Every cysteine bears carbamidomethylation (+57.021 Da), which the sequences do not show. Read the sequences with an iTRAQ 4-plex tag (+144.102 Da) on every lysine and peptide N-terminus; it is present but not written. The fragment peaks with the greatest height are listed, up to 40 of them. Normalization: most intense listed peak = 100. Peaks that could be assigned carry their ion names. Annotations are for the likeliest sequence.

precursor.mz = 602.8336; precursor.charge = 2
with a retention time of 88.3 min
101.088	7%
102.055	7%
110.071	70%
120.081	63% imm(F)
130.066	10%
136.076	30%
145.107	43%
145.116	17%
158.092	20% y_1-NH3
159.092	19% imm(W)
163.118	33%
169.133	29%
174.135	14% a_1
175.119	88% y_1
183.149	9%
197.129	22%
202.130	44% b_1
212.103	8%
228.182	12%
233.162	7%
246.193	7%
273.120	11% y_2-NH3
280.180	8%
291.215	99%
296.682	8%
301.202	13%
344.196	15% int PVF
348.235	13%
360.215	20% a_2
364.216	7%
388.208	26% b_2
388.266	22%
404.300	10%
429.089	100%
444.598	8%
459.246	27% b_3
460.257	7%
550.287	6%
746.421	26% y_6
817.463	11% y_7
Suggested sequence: GWAPVFLDR
Confidence: strong
Calculated monoisotopic mass: 1203.6522 Da; Precursor mass error: +0.3 ppm; Explained intensity: 39%; Cleavages seen: 4 of 8; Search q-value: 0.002; Protein match: Cytosolic Fe-S cluster assembly factor NUBP2 (NUBP2, Q9Y5Y2); Taxon: Homo sapiens; Order not shown by the fragments: P4-D8

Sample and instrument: The sample derives from Homo sapiens. Sample details: strain: HCT116; material: cells; health: colorectal cancer; itraq mix: metastatic clone (116, 117) vs non-metastatic parent clone (114, 115). Cleavage enzyme: trypsin. Instrument of acquisition: LTQ Orbitrap Velos.